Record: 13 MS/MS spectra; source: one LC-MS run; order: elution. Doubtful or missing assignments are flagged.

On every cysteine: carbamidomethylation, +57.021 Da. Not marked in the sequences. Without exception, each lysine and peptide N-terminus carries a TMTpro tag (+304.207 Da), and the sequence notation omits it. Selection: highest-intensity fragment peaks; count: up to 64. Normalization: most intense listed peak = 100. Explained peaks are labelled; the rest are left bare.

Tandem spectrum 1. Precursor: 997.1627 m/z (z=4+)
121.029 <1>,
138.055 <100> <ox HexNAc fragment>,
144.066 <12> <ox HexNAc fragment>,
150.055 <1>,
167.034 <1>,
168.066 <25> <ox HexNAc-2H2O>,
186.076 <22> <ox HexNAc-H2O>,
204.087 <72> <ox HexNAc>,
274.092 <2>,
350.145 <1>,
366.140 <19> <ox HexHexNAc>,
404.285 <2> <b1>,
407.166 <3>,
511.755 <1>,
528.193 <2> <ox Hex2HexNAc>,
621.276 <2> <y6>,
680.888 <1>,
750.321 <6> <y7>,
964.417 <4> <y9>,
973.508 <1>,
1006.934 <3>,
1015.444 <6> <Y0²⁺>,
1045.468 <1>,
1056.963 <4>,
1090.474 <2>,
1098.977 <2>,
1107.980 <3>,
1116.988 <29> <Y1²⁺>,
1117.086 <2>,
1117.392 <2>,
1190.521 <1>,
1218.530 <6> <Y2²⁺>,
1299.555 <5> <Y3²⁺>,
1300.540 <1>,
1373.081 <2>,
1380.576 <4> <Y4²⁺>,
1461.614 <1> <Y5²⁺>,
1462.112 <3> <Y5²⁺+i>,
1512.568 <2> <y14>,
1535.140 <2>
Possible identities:
#1 VNGSCEDVDECATGGR with an N-glycan of about 1956 Da, composition not settled, probability 0.90

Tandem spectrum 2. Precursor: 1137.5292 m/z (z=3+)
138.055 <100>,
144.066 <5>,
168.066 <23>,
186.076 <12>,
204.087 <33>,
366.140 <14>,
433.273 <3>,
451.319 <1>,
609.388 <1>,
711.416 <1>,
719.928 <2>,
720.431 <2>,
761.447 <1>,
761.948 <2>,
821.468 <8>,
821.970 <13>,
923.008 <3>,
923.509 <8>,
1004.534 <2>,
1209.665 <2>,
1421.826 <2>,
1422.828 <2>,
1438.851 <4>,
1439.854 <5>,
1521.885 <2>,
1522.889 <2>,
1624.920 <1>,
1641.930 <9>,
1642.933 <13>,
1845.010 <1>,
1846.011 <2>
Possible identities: no reliable match

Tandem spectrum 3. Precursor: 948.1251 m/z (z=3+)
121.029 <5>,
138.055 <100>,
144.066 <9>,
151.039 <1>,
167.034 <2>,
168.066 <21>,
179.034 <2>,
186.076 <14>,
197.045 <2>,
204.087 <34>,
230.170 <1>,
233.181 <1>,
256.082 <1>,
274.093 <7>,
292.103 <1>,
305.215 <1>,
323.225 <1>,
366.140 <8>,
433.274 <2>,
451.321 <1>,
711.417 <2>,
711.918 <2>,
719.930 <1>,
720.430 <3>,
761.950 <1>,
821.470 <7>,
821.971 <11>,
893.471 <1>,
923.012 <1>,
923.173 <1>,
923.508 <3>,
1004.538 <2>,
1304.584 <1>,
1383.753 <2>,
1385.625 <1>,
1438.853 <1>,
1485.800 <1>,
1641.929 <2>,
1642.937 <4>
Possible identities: unidentified

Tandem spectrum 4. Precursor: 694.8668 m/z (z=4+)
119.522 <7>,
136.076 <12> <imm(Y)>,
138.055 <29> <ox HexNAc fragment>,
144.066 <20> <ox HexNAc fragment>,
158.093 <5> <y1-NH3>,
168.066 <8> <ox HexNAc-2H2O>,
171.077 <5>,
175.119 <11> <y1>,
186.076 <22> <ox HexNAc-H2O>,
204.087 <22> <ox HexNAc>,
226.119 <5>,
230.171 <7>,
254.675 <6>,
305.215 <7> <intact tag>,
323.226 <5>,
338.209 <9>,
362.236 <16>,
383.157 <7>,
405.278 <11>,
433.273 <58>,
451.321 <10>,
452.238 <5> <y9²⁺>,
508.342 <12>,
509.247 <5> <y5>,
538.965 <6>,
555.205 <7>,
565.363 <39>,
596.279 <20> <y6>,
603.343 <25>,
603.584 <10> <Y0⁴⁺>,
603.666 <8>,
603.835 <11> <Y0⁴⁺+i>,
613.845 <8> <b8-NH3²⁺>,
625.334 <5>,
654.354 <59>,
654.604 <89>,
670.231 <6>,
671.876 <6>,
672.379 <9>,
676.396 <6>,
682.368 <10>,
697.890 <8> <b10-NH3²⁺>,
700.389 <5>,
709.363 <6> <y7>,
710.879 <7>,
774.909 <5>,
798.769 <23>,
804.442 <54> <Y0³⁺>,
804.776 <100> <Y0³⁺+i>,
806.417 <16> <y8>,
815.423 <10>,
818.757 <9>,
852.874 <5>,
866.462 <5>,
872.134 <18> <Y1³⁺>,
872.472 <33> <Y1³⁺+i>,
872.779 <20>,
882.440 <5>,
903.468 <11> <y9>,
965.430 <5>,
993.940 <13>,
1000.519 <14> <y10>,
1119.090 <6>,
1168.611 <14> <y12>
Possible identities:
#1 REEAPSLRPAPPPISGGGYR and O-linked sugar of composition HexNAc1Hex1 (+365.132 Da), position not fixed by the fragments, probability 0.90

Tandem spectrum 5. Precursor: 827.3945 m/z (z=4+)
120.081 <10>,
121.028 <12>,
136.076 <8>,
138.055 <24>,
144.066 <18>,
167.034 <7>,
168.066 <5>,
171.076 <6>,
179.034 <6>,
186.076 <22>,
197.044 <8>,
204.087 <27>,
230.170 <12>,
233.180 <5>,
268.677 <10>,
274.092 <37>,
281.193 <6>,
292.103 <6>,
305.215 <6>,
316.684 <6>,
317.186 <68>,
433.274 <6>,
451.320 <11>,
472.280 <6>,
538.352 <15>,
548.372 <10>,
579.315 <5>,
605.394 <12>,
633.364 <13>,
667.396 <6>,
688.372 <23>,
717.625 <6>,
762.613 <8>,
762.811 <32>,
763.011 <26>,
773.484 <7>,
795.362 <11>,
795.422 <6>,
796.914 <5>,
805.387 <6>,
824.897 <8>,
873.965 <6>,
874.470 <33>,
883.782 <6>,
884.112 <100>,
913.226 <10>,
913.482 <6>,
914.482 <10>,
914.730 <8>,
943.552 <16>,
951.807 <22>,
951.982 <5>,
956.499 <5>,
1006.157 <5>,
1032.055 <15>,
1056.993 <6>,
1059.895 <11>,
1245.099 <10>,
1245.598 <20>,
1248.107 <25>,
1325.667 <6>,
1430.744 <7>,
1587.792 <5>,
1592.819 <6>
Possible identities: unknown

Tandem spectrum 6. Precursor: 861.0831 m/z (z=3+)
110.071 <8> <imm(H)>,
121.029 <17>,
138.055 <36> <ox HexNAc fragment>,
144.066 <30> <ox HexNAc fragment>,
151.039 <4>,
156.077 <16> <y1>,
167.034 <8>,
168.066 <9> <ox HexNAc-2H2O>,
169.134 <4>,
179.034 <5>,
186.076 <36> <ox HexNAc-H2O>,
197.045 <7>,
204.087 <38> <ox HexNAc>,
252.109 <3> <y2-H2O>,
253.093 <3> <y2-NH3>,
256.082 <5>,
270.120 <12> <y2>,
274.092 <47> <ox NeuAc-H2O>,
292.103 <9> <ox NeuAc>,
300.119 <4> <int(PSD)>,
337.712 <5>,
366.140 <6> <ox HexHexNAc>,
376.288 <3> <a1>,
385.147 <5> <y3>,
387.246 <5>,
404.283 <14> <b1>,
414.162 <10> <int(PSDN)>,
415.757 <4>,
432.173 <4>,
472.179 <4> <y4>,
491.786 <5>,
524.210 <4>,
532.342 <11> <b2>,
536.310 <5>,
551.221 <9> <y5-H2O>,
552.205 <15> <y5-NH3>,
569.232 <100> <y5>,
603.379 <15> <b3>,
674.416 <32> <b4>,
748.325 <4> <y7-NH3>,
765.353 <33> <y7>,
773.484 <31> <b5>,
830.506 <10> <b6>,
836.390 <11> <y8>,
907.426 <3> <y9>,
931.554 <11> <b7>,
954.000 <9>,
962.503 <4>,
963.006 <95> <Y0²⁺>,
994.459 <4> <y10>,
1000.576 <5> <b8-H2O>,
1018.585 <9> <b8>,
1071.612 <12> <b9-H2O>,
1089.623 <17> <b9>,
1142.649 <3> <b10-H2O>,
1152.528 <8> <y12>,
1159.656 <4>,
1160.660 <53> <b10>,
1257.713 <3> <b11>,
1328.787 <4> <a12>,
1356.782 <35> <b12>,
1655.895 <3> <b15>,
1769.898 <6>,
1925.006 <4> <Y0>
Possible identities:
#1 VQAAVGTSAAPVPSDNH + O-linked sugar of composition HexNAc1Hex1NeuAc1 (+656.228 Da) (site open), probability 0.90

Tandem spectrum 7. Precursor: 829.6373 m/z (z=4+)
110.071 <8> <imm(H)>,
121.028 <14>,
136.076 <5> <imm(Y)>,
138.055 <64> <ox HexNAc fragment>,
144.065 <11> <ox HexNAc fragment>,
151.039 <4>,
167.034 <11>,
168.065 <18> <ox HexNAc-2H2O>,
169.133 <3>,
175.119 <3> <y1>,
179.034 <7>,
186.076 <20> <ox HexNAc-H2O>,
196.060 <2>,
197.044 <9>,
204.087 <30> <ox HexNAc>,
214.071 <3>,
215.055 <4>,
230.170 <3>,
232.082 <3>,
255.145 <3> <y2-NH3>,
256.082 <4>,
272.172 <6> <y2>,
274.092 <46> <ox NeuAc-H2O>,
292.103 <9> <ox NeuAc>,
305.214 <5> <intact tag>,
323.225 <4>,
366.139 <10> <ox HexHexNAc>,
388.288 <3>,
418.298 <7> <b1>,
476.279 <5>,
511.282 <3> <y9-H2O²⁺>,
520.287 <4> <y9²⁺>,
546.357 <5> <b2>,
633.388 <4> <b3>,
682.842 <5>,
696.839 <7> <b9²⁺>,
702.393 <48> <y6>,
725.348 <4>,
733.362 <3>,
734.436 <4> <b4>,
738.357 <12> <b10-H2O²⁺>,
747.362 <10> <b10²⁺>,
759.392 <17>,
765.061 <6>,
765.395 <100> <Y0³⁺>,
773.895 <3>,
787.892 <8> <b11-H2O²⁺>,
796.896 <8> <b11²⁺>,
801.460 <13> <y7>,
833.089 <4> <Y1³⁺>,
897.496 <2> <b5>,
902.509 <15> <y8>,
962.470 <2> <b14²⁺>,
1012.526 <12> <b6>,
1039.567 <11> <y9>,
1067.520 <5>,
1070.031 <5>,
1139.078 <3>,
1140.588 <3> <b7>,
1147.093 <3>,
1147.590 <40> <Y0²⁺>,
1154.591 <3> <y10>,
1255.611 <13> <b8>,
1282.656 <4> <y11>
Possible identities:
#1 IQSTYDQDHTVPAYVPR + O-linked sugar of composition HexNAc2Hex2NeuAc1 (+1021.360 Da) (site open), probability 0.90

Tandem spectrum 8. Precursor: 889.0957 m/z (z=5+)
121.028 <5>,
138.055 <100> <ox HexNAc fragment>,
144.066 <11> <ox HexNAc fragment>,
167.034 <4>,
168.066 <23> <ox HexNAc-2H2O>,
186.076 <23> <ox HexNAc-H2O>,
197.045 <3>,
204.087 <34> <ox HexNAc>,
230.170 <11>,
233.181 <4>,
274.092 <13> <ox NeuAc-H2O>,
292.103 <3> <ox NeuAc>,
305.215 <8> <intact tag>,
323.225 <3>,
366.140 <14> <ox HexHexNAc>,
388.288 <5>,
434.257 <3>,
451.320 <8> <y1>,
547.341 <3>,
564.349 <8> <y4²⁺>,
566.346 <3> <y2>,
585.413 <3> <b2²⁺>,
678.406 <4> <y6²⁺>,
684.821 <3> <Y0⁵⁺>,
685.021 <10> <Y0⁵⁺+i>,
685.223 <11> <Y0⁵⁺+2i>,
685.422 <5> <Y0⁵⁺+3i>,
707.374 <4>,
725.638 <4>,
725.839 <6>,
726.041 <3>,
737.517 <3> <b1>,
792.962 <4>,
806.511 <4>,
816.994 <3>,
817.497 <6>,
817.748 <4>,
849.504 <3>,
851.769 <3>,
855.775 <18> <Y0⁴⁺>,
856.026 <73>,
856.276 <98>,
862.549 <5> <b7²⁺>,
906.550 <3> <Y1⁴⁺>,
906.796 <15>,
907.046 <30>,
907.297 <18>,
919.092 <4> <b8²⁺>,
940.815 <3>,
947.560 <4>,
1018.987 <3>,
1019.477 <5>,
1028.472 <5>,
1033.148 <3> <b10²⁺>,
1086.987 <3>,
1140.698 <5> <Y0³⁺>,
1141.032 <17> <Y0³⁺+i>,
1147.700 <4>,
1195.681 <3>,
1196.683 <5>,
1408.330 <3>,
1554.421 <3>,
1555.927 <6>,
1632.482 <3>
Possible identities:
#1 KKPT(+1021.36)ENIIIDLDKEDK, probability 0.90
Modified residues: O-linked sugar of composition HexNAc2Hex2NeuAc1 on T4; Mass error: +2.4 ppm; Intensity explained: 48%; Bond coverage: 8 of 15; Protein's organism: Homo sapiens

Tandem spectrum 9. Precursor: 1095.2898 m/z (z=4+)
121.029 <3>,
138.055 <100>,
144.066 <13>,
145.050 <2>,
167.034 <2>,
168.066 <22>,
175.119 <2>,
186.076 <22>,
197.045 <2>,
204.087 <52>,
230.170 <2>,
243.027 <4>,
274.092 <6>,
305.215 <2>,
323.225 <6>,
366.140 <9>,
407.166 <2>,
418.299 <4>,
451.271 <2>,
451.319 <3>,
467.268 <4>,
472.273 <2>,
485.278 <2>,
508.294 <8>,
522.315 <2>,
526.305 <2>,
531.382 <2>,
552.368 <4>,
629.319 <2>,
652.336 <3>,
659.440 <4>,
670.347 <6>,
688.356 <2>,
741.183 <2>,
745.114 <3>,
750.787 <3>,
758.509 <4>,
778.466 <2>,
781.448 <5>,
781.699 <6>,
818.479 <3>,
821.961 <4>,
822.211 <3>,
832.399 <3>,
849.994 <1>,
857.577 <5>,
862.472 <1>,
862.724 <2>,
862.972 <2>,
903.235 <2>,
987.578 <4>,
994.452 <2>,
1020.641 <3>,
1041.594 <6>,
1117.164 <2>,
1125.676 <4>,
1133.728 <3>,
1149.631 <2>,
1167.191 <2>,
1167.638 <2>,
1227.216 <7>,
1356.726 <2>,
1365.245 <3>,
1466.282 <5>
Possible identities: none found

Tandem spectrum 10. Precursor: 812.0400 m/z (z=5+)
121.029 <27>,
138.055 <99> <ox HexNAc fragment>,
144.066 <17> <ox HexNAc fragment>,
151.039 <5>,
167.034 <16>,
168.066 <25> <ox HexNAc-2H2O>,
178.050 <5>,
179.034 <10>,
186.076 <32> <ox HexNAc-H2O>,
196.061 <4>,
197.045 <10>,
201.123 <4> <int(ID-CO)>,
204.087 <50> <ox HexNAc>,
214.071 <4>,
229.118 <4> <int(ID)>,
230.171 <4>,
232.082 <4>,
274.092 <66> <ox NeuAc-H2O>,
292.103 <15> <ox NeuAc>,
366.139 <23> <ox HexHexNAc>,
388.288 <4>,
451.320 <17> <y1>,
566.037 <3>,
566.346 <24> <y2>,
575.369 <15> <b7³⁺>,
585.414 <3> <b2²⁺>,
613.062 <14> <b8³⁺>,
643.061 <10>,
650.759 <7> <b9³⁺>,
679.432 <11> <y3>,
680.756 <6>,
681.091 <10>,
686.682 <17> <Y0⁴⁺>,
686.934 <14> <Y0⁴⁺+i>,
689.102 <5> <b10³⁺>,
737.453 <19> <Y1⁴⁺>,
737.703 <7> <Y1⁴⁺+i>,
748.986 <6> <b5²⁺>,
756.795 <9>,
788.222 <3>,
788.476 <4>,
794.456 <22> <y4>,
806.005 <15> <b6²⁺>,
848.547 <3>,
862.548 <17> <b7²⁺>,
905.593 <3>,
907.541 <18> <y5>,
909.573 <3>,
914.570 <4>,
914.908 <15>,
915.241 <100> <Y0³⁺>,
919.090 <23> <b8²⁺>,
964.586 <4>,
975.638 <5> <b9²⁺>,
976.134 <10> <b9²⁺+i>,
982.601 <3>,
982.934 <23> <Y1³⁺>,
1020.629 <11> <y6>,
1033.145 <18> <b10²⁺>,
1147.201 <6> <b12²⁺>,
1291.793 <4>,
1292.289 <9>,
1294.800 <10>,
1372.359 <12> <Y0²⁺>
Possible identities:
#1 KKPT(+1312.46)ENIIIDLDK, probability 0.90
Modified residues: O-linked sugar of composition HexNAc2Hex2NeuAc2 on T4; Mass error: +2.0 ppm; Intensity explained: 80%; Bond coverage: 9 of 12; Protein's organism: Homo sapiens

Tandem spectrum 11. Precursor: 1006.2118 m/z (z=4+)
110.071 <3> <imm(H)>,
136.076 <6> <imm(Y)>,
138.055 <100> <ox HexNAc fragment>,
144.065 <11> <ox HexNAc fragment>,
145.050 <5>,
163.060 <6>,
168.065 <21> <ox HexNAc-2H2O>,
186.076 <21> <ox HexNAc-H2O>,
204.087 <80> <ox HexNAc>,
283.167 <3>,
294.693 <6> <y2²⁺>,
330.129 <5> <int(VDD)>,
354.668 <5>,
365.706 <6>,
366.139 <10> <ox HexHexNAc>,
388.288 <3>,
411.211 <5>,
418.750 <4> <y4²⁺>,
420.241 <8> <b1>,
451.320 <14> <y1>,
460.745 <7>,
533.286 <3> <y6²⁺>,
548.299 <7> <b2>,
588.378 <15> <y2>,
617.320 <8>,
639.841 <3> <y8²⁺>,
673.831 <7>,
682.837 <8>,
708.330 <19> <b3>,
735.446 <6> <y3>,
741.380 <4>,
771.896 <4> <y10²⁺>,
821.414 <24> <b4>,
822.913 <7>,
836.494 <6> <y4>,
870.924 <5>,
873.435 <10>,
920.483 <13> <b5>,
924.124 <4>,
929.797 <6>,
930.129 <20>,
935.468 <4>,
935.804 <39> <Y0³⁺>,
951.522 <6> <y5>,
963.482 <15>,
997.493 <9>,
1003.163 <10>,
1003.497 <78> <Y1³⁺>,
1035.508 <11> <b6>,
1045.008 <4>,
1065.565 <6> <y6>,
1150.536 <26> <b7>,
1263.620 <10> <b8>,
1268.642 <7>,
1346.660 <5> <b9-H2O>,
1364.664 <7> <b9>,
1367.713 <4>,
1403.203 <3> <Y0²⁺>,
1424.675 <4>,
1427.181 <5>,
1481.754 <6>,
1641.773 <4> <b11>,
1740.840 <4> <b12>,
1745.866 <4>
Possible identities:
#1 DQCIVDDITYNVN(+1216.42)DTFHK, probability 0.90
Modified residues: an N-glycan of composition HexNAc2Hex5 on N13; Mass error: +0.4 ppm; Intensity explained: 75%; Bond coverage: 17 of 17; Protein's organism: Homo sapiens

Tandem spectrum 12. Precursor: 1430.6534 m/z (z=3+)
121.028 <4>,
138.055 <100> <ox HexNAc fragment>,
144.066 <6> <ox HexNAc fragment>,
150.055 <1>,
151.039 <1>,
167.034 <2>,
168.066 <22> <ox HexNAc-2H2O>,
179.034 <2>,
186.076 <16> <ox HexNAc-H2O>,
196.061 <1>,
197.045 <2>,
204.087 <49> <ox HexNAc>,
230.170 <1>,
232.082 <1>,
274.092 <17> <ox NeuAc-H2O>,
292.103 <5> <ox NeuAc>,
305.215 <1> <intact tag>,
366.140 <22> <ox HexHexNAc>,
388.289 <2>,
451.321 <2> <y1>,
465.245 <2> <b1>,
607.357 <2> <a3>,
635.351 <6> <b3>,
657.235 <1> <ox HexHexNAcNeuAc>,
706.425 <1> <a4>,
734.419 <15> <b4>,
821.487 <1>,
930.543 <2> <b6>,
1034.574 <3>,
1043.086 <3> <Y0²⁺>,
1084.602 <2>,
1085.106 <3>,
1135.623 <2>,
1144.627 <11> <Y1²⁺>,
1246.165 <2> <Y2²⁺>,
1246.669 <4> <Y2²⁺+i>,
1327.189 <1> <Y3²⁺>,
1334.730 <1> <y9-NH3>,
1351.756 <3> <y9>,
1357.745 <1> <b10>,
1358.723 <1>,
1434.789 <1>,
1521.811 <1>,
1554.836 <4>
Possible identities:
#1 CGLVPVLAENYN(+2204.77)K, probability 0.90
Modified residues: an N-glycan of composition HexNAc4Hex5NeuAc2 on N12; Mass error: +1.7 ppm; Intensity explained: 89%; Bond coverage: 6 of 12; Protein's organism: Homo sapiens

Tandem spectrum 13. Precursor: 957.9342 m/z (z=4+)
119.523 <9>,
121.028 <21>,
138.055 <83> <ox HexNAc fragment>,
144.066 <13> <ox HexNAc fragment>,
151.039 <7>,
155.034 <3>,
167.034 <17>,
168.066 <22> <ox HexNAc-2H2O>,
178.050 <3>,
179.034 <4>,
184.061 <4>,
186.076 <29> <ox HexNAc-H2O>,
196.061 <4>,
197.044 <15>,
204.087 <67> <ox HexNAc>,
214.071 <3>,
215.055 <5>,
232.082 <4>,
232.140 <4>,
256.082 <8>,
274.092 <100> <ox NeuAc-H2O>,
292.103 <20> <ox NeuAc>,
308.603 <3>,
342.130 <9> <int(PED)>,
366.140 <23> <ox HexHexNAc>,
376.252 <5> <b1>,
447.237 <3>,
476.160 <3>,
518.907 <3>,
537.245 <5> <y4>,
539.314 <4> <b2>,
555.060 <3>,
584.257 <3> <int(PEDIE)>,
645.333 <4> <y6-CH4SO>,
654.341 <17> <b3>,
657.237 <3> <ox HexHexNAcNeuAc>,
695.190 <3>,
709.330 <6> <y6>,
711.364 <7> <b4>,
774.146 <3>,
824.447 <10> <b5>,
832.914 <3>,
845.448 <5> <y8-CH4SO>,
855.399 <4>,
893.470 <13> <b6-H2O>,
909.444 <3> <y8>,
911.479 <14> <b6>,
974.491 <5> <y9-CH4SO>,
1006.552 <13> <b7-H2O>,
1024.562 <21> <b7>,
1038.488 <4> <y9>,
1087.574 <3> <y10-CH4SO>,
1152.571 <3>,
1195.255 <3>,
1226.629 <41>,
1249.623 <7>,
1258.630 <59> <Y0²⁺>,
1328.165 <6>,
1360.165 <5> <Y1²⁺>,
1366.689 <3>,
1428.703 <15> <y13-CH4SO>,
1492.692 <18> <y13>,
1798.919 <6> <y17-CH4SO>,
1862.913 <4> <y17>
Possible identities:
#1 AYDGLSLPEDIETVTASQM(+15.99)R + O-linked sugar of composition HexNAc2Hex2NeuAc2 (+1312.455 Da) (site open), probability 0.90

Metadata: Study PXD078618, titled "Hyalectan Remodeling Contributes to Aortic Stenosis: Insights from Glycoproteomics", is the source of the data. This one is from Homo sapiens. Glycoproteomic profiling of human aortic valve leaflets to study extracellular matrix and proteoglycan (hyalectan) remodeling in calcific aortic valve disease. Control valves from transplant donors were compared with noncalcified and calcified regions of diseased valves, multiplexed by TMTpro labelling with a pooled reference channel. Conditions of this sample: material: aortic valve leaflet; extract: guanidine HCl extract, glycopeptide enriched (HILIC-Z); multiplexed groups: control valve, noncalcified and calcified regions of diseased valve, pooled reference. Proteins were proteolysed with trypsin. Recorded with HCD fragmentation (instrument: Orbitrap Ascend).